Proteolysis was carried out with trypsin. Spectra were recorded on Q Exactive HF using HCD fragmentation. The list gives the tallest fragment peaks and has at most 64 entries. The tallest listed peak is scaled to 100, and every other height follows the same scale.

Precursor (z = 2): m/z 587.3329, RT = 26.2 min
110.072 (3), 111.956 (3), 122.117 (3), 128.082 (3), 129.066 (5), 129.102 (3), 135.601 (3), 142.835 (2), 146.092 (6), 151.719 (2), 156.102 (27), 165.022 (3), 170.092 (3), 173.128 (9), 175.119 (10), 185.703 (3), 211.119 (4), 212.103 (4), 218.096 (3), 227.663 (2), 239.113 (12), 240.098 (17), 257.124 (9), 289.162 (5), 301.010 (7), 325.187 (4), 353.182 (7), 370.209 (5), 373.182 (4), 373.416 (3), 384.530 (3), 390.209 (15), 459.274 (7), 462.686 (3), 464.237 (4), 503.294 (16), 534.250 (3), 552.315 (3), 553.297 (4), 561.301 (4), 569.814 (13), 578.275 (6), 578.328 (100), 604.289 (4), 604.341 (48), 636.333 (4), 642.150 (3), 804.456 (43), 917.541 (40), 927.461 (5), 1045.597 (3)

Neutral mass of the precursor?
A neutral mass of 1172.651 Da follows from (m/z − 1.00728) × 2.

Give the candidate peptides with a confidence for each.
QQIK(+72.02)TLTNR
Est. probability: 0.90

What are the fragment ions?
175.119 y1, 239.113 b2-18, 240.098 b2-17, 257.124 b2, 289.162 y2, 353.182 b3-17, 370.209 b3, 373.182 y3-17, 390.209 y3, 459.274 y7^2, 503.294 y4, 552.315 b4-18, 553.297 b4-17, 578.328 p-18^2, 604.341 y5, 804.456 y6, 917.541 y7, 1045.597 y8

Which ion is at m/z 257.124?
That's b2 at m/z 257.124, in other words the first 2 residues (QQ), charge 1+.

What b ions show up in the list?
b2 and b3.